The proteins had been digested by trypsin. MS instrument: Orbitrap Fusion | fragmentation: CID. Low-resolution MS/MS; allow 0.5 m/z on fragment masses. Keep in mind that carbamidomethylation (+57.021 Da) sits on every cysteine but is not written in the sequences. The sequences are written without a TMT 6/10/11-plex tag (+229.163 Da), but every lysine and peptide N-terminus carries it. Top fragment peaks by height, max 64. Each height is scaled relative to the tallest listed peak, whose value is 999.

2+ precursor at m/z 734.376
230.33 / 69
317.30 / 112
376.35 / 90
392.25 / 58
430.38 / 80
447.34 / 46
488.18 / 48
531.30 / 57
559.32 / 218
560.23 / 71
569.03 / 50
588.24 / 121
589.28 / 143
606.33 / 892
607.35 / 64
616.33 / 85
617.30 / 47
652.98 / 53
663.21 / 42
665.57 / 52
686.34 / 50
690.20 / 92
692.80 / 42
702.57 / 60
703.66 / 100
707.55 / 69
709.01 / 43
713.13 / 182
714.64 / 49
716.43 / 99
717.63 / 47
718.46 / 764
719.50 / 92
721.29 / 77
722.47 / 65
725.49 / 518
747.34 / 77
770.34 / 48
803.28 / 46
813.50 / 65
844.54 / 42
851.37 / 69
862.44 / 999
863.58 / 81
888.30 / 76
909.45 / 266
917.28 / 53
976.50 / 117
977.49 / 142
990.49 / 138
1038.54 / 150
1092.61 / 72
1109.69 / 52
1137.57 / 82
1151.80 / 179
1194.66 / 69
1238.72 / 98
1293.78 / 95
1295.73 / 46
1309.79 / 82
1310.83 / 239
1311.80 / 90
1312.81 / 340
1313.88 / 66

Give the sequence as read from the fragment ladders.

The neutral mass is 1466.737 Da for the 2+ precursor at m/z 734.376.

y series, read from the C-terminus, beginning at water plus a proton (19.018):
y(n) 606.33: +587.31 = an open gap
y(n) 721.29: +114.96 = D
y(n) 909.45: +188.16 = possibly G + M, or S + T (order not shown)
y(n) 1038.54: +129.09 = E
From the last y ion to the whole peptide (MH+): 429.20 = possibly A + E, or L/I + S, or T + V, after taking off the terminal +229.16 (order not shown)

For the b series, read from the N-terminus and start from a proton (1.007):
b1 317.30: +316.29 = S with the terminal +229.16
b2 430.38: +113.08 = L/I
b3 559.32: +128.94 = E
b4 616.33: +57.01 = G
b5 747.34: +131.01 = M
b6 862.44: +115.10 = D
b7 990.49: +128.05 = Q
b8 1137.57: +147.08 = F
b9 1194.66: +57.09 = G
b10 1293.78: +99.12 = V
What is left from the last b ion to MH+ less water: 155.95 = R

The matched sequence, SLEGMDQFGVR, has a theoretical mass of 1466.739 Da. The steps do not tell L from I, so the letters chosen there are not shown by the ladders.

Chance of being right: 99%
Explained peaks:
m/z 606.33: y5+
m/z 721.29: y6+
m/z 909.45: y8+
m/z 1038.54: y9+
m/z 317.30: b1+
m/z 430.38: b2+
m/z 559.32: b3+
m/z 616.33: b4+
m/z 747.34: b5+
m/z 862.44: b6+
m/z 990.49: b7+
m/z 1137.57: b8+
m/z 1194.66: b9+
m/z 1293.78: b10+
m/z 589.28: y5-NH3+
m/z 844.54: b6-H2O+
m/z 531.30: a3+
m/z 725.49: precursor-H2O++
m/z 560.23: b3+ 13C
m/z 607.35: y5+ 13C
m/z 863.58: b6+ 13C